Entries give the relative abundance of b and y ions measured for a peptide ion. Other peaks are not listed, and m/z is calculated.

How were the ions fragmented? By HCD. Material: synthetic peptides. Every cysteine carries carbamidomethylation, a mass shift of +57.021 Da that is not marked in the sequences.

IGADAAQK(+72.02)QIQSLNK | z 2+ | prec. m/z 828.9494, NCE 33
<peaks>
147.1128 [35] "y1",
171.1128 [61] "b2",
242.1499 [36] "b3",
261.1557 [77] "y2",
357.1768 [73] "b4",
374.2398 [21] "y3",
414.2165 [6] "b8++",
428.2140 [25] "b5",
461.2718 [92] "y4",
499.2511 [18] "b6",
589.3304 [84] "y5",
627.3097 [7] "b7",
702.4145 [61] "y6",
827.4258 [26] "b8",
830.4730 [74] "y7",
955.4843 [17] "b9",
1030.5891 [100] "y8",
1068.5684 [11] "b10",
1158.6477 [66] "y9",
1229.6848 [84] "y10",
1300.7219 [26] "y11",
1415.7489 [17] "y12",
1543.8075 [10] "y14"
</peaks>

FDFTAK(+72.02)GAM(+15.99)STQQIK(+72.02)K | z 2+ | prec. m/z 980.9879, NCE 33
<peaks>
147.1128 [21] "y1",
263.1026 [62] "b2",
347.2289 [88] "y2",
410.1711 [29] "b3",
460.3130 [26] "y3",
511.2187 [18] "b4",
582.2559 [11] "b5",
588.3715 [20] "y4",
690.3636 [8] "y11++",
716.4301 [12] "y5",
782.3719 [12] "b6",
817.4778 [15] "y6",
904.5098 [33] "y7",
910.4305 [12] "b8",
1051.5452 [13] "y8",
1122.5823 [18] "y9",
1179.6038 [100] "y10",
1373.6042 [37] "b12",
1379.7198 [37] "y11",
1450.7570 [16] "y12"
</peaks>

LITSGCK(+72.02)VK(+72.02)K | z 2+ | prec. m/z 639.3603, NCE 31
<peaks>
147.1128 [59] "y1",
227.1754 [100] "b2",
328.2231 [19] "b3",
347.2289 [61] "y2",
415.2551 [1] "b4",
416.7153 [3] "b7++",
432.2364 [6] "y6++",
446.2973 [25] "y3",
466.2495 [1] "b8++",
472.2766 [1] "b5",
475.7524 [1] "y7++",
582.8183 [3] "y9++",
646.4134 [12] "y4",
806.4440 [1] "y5",
863.4655 [20] "y6",
1164.6293 [1] "y9"
</peaks>

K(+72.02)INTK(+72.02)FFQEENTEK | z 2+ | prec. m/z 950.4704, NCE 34
<peaks>
147.1128 [48] "y1",
276.1554 [17] "y2",
314.2074 [72] "b2",
377.2031 [25] "y3",
428.2504 [22] "b3",
491.2460 [50] "y4",
529.2980 [16] "b4",
620.2886 [28] "y5",
749.3312 [48] "y6",
877.3898 [33] "y7",
877.4176 [33] "b13++",
1024.4581 [76] "y8",
1171.5266 [69] "y9",
1371.6427 [39] "y10",
1472.6903 [75] "y11",
1586.7333 [52] "y12",
1699.8174 [100] "y13"
</peaks>

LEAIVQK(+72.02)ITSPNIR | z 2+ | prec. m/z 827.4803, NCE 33
<peaks>
175.1190 [17] "y1",
243.1339 [61] "b2",
288.2030 [3] "y2",
314.1711 [100] "b3",
402.2459 [2] "y3",
427.2551 [17] "b4",
499.2987 [45] "y4",
526.3235 [4] "b5",
564.8222 [2] "y9++",
586.3307 [40] "y5",
687.3784 [74] "y6",
800.4625 [61] "y7",
854.4982 [6] "b7",
967.5823 [2] "b8",
1000.5786 [61] "y8",
1128.6372 [84] "y9",
1227.7056 [79] "y10",
1340.7897 [8] "y11",
1411.8268 [11] "y12"
</peaks>

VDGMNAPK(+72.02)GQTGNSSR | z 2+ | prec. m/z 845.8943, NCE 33
<peaks>
175.1190 [4] "y1",
215.1026 [2] "b2",
262.1510 [2] "y2",
272.1241 [13] "b3",
349.1830 [2] "y3",
403.1646 [1] "b4",
463.2259 [1] "y4",
503.7492 [1] "y9++",
517.2075 [1] "b5",
520.2474 [6] "y5",
552.2756 [21] "y10++",
587.7942 [3] "y11++",
588.2446 [3] "b6",
621.2951 [7] "y6",
749.3536 [4] "y7",
806.3751 [22] "y8",
1006.4912 [7] "y9",
1103.5439 [100] "y10",
1174.5811 [18] "y11",
1288.6240 [13] "y12",
1476.6859 [1] "y14",
1591.7129 [1] "y15"
</peaks>

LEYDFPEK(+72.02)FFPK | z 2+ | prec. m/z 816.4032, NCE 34
<peaks>
147.1128 [59] "y1",
243.1339 [100] "b2",
244.1656 [43] "y2",
391.2340 [29] "y3",
482.7606 [9] "y7++",
521.2242 [8] "b4",
738.4185 [8] "y5",
759.8612 [40] "y11++",
964.5139 [60] "y7",
1111.5823 [23] "y8",
1226.6093 [12] "y9",
1389.6725 [10] "y10"
</peaks>

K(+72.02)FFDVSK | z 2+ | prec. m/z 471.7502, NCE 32
<peaks>
147.1128 [63] "y1",
234.1448 [80] "y2",
333.2133 [43] "y3",
348.1918 [35] "b2",
371.6921 [1] "y6++",
448.2402 [32] "y4",
495.2602 [15] "b3",
595.3086 [100] "y5",
610.2871 [22] "b4",
709.3555 [7] "b5",
742.3770 [64] "y6"
</peaks>

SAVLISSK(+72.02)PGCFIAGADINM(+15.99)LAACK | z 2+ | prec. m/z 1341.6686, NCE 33
<peaks>
147.1128 [10] "y1",
159.0764 [9] "b2",
258.1448 [100] "b3",
371.2289 [74] "b4",
484.3130 [15] "b5"
</peaks>